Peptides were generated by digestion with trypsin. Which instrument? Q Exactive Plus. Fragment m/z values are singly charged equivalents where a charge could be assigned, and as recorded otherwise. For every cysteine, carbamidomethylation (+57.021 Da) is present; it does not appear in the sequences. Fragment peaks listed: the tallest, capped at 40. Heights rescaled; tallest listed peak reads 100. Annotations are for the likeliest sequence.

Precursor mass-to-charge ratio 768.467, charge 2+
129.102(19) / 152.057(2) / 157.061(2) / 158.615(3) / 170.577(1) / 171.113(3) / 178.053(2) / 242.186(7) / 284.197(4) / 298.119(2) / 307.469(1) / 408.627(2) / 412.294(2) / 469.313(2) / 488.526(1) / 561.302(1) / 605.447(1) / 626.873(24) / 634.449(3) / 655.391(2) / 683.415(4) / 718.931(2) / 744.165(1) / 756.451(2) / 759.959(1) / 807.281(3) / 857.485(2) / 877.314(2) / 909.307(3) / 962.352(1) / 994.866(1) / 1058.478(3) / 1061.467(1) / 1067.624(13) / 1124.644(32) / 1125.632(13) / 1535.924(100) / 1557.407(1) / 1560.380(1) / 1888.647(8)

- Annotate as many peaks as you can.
  171.113  b2
284.197  b3
412.294  b4
469.313  b5
626.873  y13++
655.391  y7
683.415  y14++
718.931  y15++
759.959  prec-NH3++
857.485  y9
1067.624  y11
1124.644  y12
1535.924  prec

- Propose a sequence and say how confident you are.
  VAIKGPLTTPVGGGIR (confident)

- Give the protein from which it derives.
  Isocitrate dehydrogenase [NADP] (icd, P08200), residues 97 to 112.